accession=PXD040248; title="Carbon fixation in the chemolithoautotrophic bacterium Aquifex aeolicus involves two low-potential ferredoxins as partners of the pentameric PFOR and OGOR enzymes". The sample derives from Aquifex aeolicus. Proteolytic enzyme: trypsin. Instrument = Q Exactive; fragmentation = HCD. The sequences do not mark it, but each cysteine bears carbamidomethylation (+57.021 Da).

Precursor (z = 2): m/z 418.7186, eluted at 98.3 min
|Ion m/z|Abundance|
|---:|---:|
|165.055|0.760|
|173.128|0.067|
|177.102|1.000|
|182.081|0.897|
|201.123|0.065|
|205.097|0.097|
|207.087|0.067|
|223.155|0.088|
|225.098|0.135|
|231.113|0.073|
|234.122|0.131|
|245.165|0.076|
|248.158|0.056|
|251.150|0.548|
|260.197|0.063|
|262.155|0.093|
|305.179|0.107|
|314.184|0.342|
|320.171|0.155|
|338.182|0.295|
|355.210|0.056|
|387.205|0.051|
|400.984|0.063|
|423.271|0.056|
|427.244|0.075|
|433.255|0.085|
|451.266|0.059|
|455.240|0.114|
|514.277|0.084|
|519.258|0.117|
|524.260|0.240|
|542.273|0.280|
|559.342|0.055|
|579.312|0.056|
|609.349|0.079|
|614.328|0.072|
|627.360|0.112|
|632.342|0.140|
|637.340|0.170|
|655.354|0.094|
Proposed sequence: GFLHSLY
Confidence in the match: 98%
Formula: C41H57N9O10
Monoisotopic mass: 835.4228 Da
Mass error: -0.2 ppm
Intensity explained: 69%
Bond coverage: 5 of 6
Source protein: Peptide maturation (pmbA, O67719)
Precursor neutral mass: 835.423 Da
Peptide ends: one end was not made by the enzyme
Order not shown by the fragments: G1-F2
What each peak is: 173.128 (internal SL-CO) | 177.102 (a2) | 182.081 (y1) | 201.123 (internal SL) | 205.097 (b2) | 207.087 (internal HS-H2O) | 223.155 (internal LH-CO) | 225.098 (internal HS) | 251.150 (internal LH) | 320.171 (internal LHS-H2O) | 338.182 (internal LHS) | 427.244 (a4) | 451.266 (internal LHSL) | 455.240 (b4) | 514.277 (a5) | 519.258 (y4) | 524.260 (b5-H2O) | 542.273 (b5) | 614.328 (y5-H2O) | 627.360 (a6) | 632.342 (y5) | 637.340 (b6-H2O) | 655.354 (b6)